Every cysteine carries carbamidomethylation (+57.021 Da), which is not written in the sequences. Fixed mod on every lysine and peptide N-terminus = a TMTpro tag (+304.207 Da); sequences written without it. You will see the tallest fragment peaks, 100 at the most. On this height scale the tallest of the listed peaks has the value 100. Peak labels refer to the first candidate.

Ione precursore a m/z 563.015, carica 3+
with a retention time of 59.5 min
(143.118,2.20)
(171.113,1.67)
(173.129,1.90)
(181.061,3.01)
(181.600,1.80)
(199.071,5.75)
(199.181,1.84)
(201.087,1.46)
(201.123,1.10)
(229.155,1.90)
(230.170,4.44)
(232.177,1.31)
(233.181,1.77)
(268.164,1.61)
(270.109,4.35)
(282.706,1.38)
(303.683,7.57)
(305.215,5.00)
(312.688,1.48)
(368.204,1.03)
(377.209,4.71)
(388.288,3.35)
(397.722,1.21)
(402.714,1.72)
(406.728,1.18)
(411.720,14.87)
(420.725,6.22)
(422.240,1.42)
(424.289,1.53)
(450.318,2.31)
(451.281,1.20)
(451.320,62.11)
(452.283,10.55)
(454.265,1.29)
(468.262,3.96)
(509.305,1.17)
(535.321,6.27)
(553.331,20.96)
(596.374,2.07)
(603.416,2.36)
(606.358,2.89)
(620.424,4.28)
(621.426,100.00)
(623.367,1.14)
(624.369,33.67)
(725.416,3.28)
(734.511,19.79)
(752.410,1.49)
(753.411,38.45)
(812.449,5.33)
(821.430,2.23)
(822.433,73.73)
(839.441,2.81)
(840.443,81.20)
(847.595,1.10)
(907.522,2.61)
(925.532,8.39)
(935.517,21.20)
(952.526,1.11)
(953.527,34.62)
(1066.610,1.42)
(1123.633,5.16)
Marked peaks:
y1: 451.320
y2^2+: 282.706
y3: 621.426
y4: 734.511
y5: 847.595
b1: 452.283
b2: 553.331
b3: 624.369
b4: 753.411
b5: 840.443
b6: 953.527
b7: 1066.610
b8: 1123.633
y3-H2O: 603.416
b2-H2O: 535.321
b3-H2O: 606.358
b5-H2O: 822.433
b6-H2O: 935.517
a1: 424.289
a3: 596.374
a4: 725.416
a5: 812.449
a6: 925.532
int. IG-CO: 143.118
int. IG: 171.113
int. SL-CO: 173.129
int. AE: 201.087
int. SL: 201.123
tag ion: 305.215
Candidates: {"FTAESLIGLK": "99%"}
Modified residues: only the fixed ones
Formula: C66[13C]14H133N13[15N]4O21
Monoisotopic mass: 1686.0213 Da
Matched intensity: 85%
Cleavages seen: 9 of 9
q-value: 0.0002
Protein: Coatomer subunit delta (Arcn1, Q5XJY5)
Position in protein: 338-347
Observed mass: 1686.023 Da
Termini: one end was not made by the enzyme
Order not shown by the fragments: none

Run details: The origin of the sample is Mus musculus. Conditions of this sample: multiplex: pooled TMTpro-16plex channels of mixed experimental conditions. Cleaved with trypsin. Precursors were fragmented using HCD; instrument: Orbitrap Eclipse.